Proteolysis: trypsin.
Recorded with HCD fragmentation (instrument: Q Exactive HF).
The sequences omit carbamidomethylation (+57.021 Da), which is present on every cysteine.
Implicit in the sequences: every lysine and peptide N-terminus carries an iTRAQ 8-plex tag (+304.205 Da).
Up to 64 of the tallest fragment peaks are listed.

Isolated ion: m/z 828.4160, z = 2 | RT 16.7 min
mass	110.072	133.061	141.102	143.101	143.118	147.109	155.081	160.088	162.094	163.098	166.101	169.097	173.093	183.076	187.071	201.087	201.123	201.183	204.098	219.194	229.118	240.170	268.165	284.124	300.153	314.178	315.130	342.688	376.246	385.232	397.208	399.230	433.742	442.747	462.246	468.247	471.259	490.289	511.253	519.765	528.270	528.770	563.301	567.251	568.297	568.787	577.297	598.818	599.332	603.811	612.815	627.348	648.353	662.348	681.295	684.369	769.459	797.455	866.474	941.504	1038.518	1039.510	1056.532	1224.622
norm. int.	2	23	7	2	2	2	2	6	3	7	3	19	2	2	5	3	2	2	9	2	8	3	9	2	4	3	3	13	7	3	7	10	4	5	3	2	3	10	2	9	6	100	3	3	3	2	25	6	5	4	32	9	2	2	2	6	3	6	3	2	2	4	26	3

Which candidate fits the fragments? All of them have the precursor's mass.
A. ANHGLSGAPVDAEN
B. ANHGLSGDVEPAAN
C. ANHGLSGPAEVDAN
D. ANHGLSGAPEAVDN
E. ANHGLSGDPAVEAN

E (ANHGLSGDPAVEAN). Matches (b and y ions) = 9 for A, 11 for B, 9 for C, 8 for D and 15 for E.

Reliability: 0.99
Explained peaks:
  110.07 imm(H)
  133.06 y1
  141.10 int. PA-CO
  169.10 int. PA
  173.09 int. EA-CO
  183.08 int. EA-H2O
  187.07 y2-NH3
  201.09 int. EA
  201.12 int. LS
  204.10 y2
  229.12 int. VE
  268.17 int. PAV
  284.12 int. DPA
  300.15 int. AVE
  315.13 y3-H2O
  376.25 b1
  397.21 int. PAVE
  462.25 b7-H2O^2
  468.25 int. PAVEA
  471.26 b7^2
  490.29 b2
  519.77 b8-H2O^2
  528.77 b8^2
  568.30 b9-H2O^2
  568.79 b9-NH3^2
  577.30 b9^2
  603.81 b10-H2O^2
  612.82 b10^2
  627.35 b3
  662.35 b11^2
  684.37 b4
  769.46 a5
  797.46 b5
  866.47 b6-H2O
  941.50 b7
  1038.52 b8-H2O
  1039.51 b8-NH3
  1056.53 b8
  1224.62 b10